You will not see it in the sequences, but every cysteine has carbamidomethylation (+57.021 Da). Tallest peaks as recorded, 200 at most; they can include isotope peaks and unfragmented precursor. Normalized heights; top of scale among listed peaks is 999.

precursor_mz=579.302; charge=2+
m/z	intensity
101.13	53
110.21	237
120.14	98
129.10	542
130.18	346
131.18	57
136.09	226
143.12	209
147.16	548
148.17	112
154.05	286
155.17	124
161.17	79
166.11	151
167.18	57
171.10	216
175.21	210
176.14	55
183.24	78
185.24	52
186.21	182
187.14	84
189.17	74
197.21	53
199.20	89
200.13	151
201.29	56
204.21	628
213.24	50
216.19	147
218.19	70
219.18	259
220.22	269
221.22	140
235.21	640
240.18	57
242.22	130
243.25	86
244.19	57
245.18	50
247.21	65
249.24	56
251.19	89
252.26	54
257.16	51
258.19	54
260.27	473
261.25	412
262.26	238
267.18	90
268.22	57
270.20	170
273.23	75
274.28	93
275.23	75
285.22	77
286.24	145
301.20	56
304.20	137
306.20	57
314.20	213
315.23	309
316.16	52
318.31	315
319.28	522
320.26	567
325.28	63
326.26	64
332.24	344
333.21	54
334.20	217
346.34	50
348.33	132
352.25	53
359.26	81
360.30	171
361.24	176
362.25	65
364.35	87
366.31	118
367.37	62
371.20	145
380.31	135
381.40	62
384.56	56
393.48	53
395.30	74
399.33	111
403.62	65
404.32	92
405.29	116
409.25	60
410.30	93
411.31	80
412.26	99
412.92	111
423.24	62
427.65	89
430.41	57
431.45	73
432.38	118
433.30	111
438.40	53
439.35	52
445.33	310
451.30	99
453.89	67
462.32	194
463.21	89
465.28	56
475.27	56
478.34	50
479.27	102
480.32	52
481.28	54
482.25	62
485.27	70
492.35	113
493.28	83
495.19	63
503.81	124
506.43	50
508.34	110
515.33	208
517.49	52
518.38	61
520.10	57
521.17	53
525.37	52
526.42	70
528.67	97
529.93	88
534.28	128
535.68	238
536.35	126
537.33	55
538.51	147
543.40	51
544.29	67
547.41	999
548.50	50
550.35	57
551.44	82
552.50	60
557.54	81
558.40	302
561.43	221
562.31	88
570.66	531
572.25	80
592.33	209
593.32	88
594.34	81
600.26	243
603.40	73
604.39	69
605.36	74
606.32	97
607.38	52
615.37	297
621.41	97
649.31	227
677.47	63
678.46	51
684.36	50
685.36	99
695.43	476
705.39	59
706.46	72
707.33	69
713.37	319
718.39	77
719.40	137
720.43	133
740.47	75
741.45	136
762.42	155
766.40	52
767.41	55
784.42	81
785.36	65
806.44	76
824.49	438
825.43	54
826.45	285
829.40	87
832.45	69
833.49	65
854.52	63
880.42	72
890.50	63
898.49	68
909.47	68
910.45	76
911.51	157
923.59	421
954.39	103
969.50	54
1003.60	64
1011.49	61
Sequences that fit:
1) SM(+15.99)VEHLIQGK | confident
Formula: C49H84N14O16S
Theoretical neutral mass: 1156.5910 Da
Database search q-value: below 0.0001
Order not shown by the fragments: S1-M2
Matched peaks: 235.21 = b2, 204.21 = y2, 147.16 = y1, 129.10 = y1-H2O, 570.66 = p-H2O++, 695.43 = y6, 824.49 = y7, 923.59 = y8, 332.24 = y3, 713.37 = b6, 445.33 = y4, 315.23 = y3-NH3, 558.40 = y5, 826.45 = b7, 600.26 = b5, 110.21 = imm(H), 334.20 = b3, 314.20 = y3-H2O, 462.32 = y8++, 186.21 = y2-H2O, 412.92 = y7++, 463.21 = b4, 1011.49 = b9, 306.20 = a3, 825.43 = y7 isotope

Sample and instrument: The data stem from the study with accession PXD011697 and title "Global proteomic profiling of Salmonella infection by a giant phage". Experimental condition: organism: Salmonella enterica serovar Typhimurium; material: cells; medium: M9CA medium with glucose. Digestion: trypsin. Spectra from Orbitrap Fusion Lumos. Low-resolution MS/MS; allow 0.5 m/z on fragment masses.